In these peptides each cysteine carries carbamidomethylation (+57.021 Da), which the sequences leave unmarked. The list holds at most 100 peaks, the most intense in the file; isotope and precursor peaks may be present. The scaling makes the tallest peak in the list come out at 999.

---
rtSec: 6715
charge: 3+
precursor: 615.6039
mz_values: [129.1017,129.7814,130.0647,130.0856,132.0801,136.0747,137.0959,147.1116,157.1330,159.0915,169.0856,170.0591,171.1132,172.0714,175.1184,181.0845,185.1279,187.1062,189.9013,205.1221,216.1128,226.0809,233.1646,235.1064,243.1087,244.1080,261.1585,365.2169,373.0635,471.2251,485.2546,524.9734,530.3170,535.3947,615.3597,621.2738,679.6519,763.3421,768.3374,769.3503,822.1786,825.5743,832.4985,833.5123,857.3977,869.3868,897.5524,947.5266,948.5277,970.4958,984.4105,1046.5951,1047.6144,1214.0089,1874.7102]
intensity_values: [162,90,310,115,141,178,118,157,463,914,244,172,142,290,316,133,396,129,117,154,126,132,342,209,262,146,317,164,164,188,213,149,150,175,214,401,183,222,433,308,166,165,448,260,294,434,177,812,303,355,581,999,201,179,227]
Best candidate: NGALDFGWDTFDEETK (99%)
PTMs: none
Monoisotopic mass: 1843.7901 Da
Mass error: -0.1 ppm
Precursor neutral mass: 1843.790 Da
Order not fixed by the main ion series: N1-G2, L4-D5, F6-W8, D12-T15
Peak annotations:
m/z 129.1017: y1-H2O
m/z 130.0856: y1-NH3
m/z 147.1116: y1
m/z 159.0915: Imm-W
m/z 172.0714: b2
m/z 226.0809: b3-NH3
m/z 243.1087: b3
m/z 471.2251: b5
m/z 621.2738: y5
m/z 768.3374: y6
m/z 869.3868: y7
m/z 984.4105: y8

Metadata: Digested with trypsin. Instrument used: Q Exactive. Fragmentation used: HCD.